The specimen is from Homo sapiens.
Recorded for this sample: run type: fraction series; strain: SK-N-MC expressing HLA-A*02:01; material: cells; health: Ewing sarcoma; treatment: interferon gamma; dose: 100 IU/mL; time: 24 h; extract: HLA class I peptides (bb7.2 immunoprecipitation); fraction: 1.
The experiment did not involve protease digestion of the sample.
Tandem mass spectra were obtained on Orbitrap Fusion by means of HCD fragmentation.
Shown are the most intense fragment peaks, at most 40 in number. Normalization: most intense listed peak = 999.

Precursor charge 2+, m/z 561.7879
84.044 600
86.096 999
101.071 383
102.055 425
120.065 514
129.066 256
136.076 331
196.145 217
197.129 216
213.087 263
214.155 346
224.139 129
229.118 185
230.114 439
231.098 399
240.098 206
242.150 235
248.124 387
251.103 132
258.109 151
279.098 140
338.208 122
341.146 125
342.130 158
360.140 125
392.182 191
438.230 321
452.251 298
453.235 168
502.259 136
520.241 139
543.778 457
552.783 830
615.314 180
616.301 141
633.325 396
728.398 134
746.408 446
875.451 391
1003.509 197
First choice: QIIDYLEQT, almost certain, 99%
Mods: none | Chemical formula: C50H79N11O18 | Monoisotopic mass: 1121.5605 Da | Backbone bonds with an ion: 5 of 8 | Protein: Ganglioside-induced differentiation-associated protein 1 (GDAP1, Q8TB36) | Protein's organism: Homo sapiens | Precursor neutral mass: 1121.561 Da
Identified fragments:
84.044,E-H2O immonium
86.096,L/I immonium
101.071,a1+
102.055,y1-H2O+
120.065,y1+
136.076,Y immonium
214.155,a2+
224.139,b2-H2O+
229.118,int ID
230.114,y2-H2O+
231.098,y2-NH3+
240.098,int EQ-H2O
242.150,b2+
248.124,y2+
251.103,int DY-CO
258.109,int EQ
279.098,int DY
338.208,b3-NH3+
360.140,y3-NH3+
392.182,int IDY
452.251,b4-H2O+
453.235,b4-NH3+
552.783,parent-H2O++
615.314,b5-H2O+
616.301,b5-NH3+
633.325,b5+
728.398,b6-H2O+
746.408,b6+
875.451,b7+
1003.509,b8+